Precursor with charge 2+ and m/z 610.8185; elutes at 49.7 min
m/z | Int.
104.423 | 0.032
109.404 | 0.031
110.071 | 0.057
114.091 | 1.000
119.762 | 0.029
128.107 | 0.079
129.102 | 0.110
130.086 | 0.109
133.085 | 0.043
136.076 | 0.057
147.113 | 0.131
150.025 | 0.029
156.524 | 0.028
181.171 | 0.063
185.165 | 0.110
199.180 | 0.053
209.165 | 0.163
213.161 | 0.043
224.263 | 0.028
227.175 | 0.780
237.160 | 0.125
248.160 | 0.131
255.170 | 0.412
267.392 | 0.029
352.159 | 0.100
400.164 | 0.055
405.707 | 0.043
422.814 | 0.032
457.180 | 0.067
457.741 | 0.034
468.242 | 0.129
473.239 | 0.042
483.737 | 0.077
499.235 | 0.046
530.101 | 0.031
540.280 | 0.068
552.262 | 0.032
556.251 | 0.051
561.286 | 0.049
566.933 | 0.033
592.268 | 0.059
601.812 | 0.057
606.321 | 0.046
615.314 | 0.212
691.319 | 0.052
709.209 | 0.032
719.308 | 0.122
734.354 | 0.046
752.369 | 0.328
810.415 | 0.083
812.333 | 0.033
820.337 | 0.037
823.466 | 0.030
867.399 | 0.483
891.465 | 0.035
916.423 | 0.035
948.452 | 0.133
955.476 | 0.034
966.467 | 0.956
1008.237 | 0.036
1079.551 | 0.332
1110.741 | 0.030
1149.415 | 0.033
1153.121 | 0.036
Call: (+42.01)-VLVDHFGYTK (high)
Calculated monoisotopic mass: 1219.6237 Da
Protein's organism: Homo sapiens
Stretches of unproven order: none
Identified fragments: 147.11 y1 | 248.16 y2 | 468.24 y4 | 615.31 y5 | 752.37 y6 | 867.40 y7 | 966.47 y8 | 483.74 y8++ | 1079.55 y9 | 540.28 y9++ | 255.17 b2 | 606.32 b5 | 810.42 b7 | 405.71 b7++ | 129.10 y1-H2O | 130.09 y1-NH3 | 948.45 y8-H2O | 237.16 b2-H2O | 114.09 a1 | 227.18 a2 | 601.81 parent-H2O++ | 185.17 internal-LV-CO | 213.16 internal-LV | 352.16 internal-VDH | 400.16 internal-DHF | 457.18 internal-DHFG | 110.07 imm H | 136.08 imm Y

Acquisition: Sampled organism(s): Homo sapiens. Digestion: trypsin. Fragmentation | HCD.